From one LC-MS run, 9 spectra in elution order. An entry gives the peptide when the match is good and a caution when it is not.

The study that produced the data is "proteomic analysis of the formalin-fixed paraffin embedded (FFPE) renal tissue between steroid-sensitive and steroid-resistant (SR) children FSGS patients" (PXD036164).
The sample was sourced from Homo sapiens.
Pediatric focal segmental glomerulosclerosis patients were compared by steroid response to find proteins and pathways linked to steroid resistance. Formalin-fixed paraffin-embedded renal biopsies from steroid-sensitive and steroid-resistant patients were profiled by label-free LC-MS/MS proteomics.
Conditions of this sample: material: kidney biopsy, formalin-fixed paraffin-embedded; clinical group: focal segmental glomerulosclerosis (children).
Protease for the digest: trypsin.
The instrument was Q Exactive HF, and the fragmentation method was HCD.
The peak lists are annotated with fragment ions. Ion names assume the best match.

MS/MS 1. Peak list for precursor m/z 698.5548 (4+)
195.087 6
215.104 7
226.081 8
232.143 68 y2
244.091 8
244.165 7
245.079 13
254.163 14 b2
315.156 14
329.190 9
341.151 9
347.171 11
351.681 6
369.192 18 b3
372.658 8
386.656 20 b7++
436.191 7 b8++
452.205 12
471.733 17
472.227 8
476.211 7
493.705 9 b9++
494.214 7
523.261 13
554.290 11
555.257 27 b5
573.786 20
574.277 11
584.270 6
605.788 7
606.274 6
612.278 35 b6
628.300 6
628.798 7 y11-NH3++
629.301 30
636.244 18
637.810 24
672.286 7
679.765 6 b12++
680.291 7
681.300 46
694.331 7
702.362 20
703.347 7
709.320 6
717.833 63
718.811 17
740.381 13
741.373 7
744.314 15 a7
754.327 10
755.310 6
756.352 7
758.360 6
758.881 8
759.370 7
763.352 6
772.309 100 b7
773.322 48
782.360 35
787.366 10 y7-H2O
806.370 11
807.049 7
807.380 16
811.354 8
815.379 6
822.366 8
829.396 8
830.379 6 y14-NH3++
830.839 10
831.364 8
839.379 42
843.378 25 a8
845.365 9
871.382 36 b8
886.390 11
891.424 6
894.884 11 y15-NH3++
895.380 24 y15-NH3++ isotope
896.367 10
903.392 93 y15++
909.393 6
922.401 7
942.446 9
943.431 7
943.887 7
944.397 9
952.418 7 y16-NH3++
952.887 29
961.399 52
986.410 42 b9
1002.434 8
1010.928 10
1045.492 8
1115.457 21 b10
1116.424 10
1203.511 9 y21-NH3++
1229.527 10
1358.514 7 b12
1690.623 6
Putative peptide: RPDGEGC[+57.0215]VDENEC[+57.0215]QTK[+14.0157]PGIC[+57.0215]ENGR
Conf.: long shot
Alternatives: RPDGEGC[+57.0215]VDENEC[+57.0215]QTKPGIC[+57.0215]E[+14.0157]NGR [long shot]

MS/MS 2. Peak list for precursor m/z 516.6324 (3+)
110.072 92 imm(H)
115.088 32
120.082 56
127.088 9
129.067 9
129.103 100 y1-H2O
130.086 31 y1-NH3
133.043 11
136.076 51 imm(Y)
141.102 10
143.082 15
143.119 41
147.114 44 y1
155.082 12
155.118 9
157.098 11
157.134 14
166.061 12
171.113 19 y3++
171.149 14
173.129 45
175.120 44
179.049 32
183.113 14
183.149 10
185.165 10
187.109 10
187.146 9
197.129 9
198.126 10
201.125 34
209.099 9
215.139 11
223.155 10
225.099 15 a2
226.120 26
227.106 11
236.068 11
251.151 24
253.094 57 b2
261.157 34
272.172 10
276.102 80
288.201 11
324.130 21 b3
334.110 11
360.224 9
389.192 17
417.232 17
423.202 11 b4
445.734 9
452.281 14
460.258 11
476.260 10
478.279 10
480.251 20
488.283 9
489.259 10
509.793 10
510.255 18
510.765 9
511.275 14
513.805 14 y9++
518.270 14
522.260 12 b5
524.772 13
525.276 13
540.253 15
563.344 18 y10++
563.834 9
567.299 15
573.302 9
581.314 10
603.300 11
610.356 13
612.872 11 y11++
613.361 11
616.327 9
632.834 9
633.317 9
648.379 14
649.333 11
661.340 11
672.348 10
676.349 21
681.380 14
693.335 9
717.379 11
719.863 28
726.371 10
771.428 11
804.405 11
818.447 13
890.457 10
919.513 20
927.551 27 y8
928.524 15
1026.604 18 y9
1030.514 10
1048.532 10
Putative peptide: DHAVVVGVYR[+14.0157]PPPK
Conf.: likely

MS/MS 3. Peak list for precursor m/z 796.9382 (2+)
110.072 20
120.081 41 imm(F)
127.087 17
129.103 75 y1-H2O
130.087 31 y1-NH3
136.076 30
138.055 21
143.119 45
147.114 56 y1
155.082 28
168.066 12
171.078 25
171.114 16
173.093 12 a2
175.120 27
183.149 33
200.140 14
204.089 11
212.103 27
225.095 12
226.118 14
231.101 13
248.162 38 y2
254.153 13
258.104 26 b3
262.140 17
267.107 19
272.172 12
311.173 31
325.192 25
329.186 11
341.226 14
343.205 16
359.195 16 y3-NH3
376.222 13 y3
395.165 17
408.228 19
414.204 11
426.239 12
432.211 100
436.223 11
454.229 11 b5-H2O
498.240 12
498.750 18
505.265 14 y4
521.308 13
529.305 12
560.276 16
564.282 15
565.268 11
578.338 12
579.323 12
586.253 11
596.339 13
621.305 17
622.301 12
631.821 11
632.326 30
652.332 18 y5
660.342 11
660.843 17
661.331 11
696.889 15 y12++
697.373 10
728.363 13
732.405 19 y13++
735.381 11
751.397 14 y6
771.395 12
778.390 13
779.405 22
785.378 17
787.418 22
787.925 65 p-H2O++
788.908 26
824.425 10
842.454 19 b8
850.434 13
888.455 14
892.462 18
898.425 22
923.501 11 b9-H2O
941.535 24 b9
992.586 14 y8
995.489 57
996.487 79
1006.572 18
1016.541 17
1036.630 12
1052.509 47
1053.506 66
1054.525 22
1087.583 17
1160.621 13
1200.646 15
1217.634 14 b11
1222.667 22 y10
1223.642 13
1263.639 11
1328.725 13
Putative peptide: EAGITEK[+14.0157]VVFEQTK
Conf.: very likely
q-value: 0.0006 | Species: Homo sapiens | Stretches of unproven order: T5-E6, K7-V8

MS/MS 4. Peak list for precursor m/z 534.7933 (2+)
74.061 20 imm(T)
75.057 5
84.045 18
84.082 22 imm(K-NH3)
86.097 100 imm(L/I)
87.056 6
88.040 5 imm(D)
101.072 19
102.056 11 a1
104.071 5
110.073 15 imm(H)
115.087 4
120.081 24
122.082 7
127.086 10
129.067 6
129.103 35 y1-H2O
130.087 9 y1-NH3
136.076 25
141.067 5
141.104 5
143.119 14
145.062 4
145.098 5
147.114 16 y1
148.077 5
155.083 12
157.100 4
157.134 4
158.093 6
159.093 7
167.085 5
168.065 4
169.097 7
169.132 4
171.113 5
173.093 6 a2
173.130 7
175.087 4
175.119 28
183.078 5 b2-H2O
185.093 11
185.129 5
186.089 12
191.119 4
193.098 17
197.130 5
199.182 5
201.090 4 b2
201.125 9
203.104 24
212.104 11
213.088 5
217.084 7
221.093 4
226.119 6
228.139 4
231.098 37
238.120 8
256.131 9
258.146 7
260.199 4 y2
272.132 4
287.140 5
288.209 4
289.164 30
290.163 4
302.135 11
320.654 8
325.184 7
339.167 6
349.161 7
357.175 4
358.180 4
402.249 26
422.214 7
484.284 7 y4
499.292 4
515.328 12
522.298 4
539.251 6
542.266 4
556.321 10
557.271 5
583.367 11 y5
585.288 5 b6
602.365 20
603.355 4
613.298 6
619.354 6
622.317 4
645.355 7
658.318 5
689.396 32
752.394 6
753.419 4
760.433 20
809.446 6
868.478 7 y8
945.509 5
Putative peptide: [+27.9949]-TADGIVSHLK
Conf.: long shot

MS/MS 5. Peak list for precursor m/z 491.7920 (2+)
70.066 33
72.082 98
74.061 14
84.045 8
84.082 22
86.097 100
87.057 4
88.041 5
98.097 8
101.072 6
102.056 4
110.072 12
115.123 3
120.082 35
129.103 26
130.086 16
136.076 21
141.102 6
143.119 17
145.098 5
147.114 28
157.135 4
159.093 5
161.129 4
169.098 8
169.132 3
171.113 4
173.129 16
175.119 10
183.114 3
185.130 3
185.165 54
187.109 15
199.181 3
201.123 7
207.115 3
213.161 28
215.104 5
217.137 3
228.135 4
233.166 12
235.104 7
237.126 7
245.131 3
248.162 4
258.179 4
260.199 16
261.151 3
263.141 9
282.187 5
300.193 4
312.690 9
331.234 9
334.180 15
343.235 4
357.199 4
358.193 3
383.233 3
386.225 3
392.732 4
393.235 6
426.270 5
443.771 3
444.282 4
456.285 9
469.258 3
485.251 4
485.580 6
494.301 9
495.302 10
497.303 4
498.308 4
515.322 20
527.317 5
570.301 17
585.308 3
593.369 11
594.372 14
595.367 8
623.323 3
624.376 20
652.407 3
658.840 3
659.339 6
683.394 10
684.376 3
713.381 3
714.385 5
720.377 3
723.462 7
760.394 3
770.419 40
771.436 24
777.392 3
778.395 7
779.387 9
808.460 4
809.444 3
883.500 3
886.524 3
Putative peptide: not identified

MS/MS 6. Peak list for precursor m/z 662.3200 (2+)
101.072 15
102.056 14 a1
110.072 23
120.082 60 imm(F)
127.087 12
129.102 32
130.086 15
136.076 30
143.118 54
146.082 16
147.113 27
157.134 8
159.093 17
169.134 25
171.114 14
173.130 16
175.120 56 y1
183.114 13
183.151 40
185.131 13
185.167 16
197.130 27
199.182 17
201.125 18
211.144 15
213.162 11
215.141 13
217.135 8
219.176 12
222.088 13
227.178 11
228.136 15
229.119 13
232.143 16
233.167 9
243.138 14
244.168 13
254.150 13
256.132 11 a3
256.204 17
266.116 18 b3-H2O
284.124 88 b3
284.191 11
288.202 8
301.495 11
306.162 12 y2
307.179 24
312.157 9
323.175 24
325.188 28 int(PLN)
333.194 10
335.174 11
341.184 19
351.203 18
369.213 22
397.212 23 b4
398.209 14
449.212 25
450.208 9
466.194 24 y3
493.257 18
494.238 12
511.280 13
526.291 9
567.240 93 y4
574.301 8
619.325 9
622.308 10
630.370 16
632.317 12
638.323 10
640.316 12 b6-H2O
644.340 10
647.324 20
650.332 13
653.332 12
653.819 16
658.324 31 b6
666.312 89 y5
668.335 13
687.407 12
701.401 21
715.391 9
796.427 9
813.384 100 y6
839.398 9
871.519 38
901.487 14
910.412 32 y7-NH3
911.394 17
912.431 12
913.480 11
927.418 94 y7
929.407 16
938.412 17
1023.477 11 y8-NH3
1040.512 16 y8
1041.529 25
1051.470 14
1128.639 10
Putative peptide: [+27.9949]-TGPLNFVTC[+57.0215]MR
Conf.: very likely
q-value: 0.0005 | Species: Homo sapiens | Stretches of unproven order: T1-P3

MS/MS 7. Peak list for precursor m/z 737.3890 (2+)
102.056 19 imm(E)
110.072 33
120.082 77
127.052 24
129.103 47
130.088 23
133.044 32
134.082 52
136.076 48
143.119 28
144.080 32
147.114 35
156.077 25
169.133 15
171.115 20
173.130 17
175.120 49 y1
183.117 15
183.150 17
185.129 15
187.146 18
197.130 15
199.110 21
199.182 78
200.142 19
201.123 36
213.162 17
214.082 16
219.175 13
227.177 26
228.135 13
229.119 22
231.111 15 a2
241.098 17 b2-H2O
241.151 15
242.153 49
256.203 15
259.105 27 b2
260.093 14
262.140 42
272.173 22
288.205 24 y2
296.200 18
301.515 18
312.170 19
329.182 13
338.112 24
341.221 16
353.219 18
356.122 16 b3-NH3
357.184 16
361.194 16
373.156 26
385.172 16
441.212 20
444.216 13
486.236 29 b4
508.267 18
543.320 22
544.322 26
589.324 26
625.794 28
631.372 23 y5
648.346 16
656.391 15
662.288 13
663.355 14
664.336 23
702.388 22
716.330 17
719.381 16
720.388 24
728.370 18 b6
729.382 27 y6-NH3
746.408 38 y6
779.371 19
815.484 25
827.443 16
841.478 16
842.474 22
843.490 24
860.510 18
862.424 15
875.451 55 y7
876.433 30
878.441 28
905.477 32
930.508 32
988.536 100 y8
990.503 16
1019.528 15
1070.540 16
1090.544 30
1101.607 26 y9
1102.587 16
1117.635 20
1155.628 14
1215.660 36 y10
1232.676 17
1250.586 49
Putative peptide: [+57.0215]-NSNILEDLETLR
Conf.: likely

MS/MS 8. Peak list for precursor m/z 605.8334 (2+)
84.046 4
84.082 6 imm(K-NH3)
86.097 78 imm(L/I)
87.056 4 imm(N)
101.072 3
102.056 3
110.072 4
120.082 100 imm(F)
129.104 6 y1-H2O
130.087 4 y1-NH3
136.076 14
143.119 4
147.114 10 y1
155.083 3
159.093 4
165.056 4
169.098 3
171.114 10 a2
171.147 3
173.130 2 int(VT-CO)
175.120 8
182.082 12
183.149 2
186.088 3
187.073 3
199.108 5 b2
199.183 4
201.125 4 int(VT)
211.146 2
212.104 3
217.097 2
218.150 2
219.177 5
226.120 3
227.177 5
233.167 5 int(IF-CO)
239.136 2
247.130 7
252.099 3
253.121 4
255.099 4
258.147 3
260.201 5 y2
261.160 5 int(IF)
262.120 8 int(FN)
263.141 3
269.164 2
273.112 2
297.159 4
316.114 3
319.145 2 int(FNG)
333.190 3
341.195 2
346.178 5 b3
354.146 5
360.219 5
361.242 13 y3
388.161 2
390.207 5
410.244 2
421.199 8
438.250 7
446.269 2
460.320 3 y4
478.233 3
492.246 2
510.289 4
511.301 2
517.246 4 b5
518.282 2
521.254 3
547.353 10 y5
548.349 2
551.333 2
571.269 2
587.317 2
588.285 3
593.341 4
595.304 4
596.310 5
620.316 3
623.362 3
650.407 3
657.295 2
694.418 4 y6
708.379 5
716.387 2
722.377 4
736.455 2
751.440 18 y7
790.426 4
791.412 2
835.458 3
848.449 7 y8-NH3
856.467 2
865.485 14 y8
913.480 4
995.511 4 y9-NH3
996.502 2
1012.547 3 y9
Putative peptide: [+27.9949]-GIFNGFSVTLK
Conf.: very likely
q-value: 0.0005 | Species: Homo sapiens | Stretches of unproven order: G1-I2

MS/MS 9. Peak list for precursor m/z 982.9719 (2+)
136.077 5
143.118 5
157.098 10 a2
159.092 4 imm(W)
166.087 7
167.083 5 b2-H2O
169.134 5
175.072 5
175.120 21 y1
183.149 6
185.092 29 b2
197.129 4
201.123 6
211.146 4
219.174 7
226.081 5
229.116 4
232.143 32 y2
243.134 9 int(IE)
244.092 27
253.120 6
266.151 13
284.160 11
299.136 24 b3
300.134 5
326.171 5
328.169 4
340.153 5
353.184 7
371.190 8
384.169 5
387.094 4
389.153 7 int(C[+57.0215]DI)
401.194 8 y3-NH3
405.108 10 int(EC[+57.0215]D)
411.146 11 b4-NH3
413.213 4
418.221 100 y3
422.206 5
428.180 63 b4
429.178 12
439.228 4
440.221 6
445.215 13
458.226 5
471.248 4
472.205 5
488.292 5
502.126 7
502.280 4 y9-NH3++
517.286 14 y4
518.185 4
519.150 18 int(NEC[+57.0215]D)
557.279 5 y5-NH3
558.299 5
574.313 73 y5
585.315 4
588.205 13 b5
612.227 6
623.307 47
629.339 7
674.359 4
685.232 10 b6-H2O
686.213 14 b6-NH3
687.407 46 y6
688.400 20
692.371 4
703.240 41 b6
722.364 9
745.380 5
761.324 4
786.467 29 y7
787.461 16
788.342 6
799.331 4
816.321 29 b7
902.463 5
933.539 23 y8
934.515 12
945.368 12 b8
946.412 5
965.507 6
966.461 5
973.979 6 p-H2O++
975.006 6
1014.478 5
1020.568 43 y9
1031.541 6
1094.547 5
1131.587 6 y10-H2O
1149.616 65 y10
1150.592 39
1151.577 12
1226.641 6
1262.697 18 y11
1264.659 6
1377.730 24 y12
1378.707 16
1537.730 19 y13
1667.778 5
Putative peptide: [+27.9949]-GVNEC[+57.0215]DIESFVLGVWGR
Conf.: very likely
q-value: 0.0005 | Species: Homo sapiens | Stretches of unproven order: G1-V2